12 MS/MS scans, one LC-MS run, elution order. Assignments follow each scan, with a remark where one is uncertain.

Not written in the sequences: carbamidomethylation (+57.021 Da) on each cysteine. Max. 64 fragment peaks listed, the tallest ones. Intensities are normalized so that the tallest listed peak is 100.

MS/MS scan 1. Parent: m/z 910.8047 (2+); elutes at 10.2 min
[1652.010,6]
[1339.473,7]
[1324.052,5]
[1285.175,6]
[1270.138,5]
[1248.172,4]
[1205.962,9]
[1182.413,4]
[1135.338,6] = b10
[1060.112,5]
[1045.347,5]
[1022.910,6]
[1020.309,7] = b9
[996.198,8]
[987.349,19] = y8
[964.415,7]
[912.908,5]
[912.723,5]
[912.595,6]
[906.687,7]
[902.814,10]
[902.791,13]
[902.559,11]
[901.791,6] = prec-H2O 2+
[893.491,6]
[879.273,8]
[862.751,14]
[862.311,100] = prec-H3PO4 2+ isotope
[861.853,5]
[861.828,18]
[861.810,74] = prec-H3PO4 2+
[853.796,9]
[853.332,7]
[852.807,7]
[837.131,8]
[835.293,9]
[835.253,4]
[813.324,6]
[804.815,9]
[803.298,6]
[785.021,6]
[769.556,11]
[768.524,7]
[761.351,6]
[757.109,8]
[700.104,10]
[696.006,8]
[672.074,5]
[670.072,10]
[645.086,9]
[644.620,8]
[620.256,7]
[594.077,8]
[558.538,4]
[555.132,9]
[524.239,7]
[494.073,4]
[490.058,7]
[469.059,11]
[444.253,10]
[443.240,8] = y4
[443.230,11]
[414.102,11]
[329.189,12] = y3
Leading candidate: KAS(+79.97)GS(+79.97)ENEGDY(+79.97)NPGR
Confidence: 50%
Runners-up: none in contention

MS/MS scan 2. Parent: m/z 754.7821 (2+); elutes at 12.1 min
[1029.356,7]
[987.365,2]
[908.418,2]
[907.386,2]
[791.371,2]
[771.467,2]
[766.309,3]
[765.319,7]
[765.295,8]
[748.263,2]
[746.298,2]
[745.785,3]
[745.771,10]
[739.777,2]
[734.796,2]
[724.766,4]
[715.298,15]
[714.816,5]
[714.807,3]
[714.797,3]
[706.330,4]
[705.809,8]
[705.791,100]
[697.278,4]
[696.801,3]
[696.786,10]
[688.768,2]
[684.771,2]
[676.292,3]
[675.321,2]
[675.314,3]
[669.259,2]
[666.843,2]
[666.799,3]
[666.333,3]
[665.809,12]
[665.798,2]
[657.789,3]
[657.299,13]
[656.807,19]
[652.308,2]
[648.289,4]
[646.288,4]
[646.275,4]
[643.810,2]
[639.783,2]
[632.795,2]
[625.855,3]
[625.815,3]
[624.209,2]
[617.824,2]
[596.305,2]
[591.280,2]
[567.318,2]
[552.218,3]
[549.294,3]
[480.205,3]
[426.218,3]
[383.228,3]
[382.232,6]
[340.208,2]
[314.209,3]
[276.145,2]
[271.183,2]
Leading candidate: no reliable match

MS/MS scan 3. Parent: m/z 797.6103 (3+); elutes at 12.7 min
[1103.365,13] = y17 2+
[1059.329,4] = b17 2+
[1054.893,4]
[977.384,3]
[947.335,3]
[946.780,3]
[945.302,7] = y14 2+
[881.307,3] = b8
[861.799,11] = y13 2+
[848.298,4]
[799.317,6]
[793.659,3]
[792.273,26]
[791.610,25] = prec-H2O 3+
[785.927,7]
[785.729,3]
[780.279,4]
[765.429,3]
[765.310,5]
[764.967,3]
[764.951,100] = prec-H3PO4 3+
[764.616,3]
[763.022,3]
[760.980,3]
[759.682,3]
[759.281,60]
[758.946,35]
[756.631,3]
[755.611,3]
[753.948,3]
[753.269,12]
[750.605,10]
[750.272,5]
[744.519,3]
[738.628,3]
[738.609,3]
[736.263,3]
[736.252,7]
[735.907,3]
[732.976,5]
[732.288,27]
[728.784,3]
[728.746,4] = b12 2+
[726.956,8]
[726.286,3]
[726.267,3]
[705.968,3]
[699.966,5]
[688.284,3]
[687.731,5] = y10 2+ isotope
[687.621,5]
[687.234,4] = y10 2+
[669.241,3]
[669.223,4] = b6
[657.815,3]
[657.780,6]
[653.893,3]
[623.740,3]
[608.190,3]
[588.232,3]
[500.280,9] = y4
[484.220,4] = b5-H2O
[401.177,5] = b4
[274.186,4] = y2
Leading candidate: GQSQTS(+79.97)PDHRS(+79.97)DTS(+79.97)S(+79.97)PEVR
Confidence: 60%
Runners-up: GQSQTS(+79.97)PDHRS(+79.97)DT(+79.97)SS(+79.97)PEVR 25%; GQSQTS(+79.97)PDHRS(+79.97)DT(+79.97)S(+79.97)SPEVR 5%; GQSQTS(+79.97)PDHRSDT(+79.97)S(+79.97)S(+79.97)PEVR 5%

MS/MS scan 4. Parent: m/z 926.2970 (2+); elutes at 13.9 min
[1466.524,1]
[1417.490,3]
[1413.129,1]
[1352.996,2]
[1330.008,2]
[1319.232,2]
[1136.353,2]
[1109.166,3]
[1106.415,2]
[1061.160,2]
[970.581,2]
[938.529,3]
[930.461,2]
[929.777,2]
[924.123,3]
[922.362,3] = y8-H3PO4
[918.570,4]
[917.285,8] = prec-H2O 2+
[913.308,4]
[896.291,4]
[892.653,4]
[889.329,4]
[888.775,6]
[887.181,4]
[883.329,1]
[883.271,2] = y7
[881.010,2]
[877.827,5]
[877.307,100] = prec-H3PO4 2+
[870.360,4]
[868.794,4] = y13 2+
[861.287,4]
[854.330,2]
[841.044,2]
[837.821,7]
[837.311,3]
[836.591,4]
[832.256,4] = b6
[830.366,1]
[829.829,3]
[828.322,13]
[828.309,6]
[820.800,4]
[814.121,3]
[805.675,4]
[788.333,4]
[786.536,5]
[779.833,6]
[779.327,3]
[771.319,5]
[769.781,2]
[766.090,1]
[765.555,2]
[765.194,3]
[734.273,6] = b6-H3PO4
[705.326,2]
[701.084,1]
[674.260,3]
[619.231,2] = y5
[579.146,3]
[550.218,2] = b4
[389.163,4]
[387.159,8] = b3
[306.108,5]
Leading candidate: DRDYS(+79.97)DHPS(+79.97)GGSY(+79.97)R
Confidence: 25%
Runners-up: DRDYS(+79.97)DHPS(+79.97)GGS(+79.97)YR 10%; DRDYS(+79.97)DHPSGGS(+79.97)Y(+79.97)R 10%

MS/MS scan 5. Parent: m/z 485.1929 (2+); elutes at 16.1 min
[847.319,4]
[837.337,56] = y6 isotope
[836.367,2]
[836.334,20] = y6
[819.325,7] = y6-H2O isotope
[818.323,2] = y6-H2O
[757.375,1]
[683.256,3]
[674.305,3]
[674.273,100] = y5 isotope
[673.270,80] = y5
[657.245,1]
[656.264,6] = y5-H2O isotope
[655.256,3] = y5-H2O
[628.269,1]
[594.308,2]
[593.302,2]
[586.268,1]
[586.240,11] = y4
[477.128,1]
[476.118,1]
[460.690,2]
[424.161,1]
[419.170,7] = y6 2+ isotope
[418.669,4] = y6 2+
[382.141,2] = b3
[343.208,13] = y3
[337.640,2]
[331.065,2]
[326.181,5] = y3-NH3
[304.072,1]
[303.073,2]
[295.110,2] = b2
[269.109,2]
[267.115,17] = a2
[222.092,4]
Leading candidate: MYSY(+79.97)PAR as its M+2 isotope
Confidence: 80%
Runners-up: none in contention

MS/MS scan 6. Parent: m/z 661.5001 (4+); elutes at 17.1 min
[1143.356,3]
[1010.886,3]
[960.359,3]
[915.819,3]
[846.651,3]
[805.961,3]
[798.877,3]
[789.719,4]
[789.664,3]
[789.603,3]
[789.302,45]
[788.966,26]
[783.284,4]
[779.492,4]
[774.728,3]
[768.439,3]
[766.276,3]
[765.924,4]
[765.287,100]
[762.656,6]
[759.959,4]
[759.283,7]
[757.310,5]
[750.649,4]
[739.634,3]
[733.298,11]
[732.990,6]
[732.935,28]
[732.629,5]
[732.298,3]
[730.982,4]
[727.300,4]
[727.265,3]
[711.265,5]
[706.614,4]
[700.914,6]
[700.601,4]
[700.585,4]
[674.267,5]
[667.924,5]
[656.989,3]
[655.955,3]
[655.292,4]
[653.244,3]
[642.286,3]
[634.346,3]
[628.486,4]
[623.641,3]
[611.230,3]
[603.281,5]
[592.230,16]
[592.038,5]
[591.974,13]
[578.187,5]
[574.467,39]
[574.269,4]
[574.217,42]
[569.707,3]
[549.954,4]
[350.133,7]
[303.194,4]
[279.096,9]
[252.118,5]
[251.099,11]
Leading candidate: unknown

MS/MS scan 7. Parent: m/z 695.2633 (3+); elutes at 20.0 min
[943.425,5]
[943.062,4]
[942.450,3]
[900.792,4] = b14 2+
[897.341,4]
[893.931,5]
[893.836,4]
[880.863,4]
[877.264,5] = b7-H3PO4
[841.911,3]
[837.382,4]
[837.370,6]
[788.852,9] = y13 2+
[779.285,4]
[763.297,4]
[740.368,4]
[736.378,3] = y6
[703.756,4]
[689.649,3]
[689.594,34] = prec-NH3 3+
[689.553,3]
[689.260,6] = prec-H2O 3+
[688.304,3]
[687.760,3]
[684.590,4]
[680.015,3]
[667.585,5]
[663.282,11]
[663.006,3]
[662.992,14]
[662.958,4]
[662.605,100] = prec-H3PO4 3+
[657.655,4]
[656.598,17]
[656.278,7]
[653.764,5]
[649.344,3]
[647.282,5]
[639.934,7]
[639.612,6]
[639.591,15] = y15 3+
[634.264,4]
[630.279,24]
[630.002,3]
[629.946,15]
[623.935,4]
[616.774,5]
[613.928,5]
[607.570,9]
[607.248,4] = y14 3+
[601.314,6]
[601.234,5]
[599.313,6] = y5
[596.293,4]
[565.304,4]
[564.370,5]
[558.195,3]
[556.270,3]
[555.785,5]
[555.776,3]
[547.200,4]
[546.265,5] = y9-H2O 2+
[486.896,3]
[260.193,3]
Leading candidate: S(+79.97)PY(+79.97)GSRS(+79.97)PFEHSVEHK
Confidence: 45%
Runners-up: S(+79.97)PY(+79.97)GS(+79.97)RSPFEHSVEHK 5%

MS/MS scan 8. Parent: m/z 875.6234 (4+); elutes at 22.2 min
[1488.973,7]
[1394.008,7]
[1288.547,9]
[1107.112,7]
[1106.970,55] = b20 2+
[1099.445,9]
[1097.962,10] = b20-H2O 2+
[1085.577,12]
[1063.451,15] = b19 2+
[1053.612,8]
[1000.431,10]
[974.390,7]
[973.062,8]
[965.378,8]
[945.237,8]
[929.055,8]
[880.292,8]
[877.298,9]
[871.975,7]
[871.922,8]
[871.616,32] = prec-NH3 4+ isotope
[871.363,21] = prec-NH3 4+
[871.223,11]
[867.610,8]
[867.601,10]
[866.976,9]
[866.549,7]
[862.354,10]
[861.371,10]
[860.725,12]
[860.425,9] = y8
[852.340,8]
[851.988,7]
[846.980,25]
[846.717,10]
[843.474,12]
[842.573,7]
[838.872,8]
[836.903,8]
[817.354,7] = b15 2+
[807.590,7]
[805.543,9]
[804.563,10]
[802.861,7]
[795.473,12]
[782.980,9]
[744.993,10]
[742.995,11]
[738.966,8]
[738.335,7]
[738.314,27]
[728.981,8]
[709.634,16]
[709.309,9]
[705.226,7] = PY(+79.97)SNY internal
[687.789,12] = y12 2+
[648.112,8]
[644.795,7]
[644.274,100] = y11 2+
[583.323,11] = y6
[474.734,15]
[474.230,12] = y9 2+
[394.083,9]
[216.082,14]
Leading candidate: PSYGSGYQSHQGQQQSYNQSPY(+79.97)SNYGPPQGK
Confidence: 55%
Runners-up: none in contention

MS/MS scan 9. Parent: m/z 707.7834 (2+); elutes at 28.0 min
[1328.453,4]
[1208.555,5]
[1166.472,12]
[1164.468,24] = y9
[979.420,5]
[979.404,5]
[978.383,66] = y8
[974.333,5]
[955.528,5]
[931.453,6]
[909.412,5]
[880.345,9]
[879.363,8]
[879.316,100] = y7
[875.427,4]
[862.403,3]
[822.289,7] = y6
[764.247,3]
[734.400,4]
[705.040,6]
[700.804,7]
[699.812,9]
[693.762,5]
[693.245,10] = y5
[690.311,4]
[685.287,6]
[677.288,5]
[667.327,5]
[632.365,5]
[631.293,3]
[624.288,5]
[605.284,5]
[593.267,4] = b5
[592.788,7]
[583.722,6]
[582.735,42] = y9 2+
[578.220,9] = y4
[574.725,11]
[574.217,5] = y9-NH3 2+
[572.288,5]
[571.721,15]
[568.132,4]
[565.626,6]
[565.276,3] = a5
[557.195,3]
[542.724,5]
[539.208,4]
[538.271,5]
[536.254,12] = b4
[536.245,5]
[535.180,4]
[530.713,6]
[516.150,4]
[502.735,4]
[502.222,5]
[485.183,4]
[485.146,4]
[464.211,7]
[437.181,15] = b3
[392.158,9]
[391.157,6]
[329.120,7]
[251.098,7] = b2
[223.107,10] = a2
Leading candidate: SYWVGEDSTY(+79.97)K
Confidence: 99%
Runners-up: none in contention

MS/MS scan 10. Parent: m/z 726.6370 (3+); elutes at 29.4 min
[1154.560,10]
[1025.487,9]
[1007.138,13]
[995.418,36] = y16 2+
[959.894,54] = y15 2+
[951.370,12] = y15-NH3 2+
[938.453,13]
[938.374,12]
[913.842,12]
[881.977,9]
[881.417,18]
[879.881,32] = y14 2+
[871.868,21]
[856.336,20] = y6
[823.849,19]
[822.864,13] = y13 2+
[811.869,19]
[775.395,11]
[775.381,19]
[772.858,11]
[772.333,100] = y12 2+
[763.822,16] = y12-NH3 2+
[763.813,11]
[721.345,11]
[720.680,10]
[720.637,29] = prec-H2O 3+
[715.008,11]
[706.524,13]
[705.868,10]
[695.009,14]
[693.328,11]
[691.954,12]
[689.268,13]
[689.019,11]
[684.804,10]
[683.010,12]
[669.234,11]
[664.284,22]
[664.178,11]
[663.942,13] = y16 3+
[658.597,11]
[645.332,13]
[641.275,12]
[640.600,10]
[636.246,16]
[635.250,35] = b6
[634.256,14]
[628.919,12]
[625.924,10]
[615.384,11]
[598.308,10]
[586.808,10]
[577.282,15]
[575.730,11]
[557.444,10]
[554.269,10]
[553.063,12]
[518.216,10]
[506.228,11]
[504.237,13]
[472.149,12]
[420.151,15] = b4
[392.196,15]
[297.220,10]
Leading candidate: STACNTPLSNFESHQNY(+79.97)K
Confidence: 85%
Runners-up: none in contention

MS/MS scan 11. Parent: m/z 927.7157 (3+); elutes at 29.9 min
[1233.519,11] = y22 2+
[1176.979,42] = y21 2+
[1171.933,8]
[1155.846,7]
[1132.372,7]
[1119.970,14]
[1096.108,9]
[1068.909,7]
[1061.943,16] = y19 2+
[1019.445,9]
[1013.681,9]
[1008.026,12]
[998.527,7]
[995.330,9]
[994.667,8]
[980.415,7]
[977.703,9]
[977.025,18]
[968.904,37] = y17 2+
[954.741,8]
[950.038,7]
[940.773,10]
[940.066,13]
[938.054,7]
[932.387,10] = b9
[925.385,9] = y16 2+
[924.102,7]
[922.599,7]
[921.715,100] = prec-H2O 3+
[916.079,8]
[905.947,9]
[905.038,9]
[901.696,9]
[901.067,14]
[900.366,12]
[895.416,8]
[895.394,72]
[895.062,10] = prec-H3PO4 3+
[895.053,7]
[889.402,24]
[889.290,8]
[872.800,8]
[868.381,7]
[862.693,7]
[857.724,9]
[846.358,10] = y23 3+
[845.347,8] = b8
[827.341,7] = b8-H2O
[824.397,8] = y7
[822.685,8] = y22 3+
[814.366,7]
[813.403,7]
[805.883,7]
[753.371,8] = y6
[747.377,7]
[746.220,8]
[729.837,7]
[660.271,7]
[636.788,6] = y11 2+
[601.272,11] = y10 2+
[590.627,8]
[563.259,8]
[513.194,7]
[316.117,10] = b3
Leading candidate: EDALDDSVSSSS(+79.97)VHAS(+79.97)PLASS(+79.97)PVRK
Confidence: 25%
Runners-up: EDALDDSVSSS(+79.97)SVHAS(+79.97)PLASS(+79.97)PVRK 10%; EDALDDSVSS(+79.97)SSVHAS(+79.97)PLASS(+79.97)PVRK 10%; EDALDDSVSSSS(+79.97)VHAS(+79.97)PLAS(+79.97)SPVRK 5%

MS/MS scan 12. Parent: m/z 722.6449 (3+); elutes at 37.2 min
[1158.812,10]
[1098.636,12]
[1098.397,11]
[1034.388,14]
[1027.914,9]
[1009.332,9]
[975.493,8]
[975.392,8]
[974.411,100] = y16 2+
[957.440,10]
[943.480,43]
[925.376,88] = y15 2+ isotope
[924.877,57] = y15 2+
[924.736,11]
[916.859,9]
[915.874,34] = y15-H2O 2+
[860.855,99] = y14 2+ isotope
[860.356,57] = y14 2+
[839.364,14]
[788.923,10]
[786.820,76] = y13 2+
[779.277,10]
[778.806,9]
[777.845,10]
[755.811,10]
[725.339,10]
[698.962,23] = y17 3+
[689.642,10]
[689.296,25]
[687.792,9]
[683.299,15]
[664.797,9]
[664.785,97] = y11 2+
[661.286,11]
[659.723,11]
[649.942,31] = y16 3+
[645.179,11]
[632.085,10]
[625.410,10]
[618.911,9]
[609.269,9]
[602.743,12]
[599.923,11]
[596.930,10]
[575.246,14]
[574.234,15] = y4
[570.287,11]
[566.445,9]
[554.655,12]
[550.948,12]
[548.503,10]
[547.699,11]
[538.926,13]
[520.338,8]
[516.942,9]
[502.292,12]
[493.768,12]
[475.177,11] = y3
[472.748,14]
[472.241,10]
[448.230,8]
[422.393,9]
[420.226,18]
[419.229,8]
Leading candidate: AFVEFEDPRDAEDAVY(+79.97)GR
Confidence: 90%
Runners-up: none in contention

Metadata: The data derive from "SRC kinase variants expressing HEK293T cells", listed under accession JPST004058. Source species: Homo sapiens. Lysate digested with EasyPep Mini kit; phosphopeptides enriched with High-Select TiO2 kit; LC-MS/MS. The proteins underwent trypsin digestion.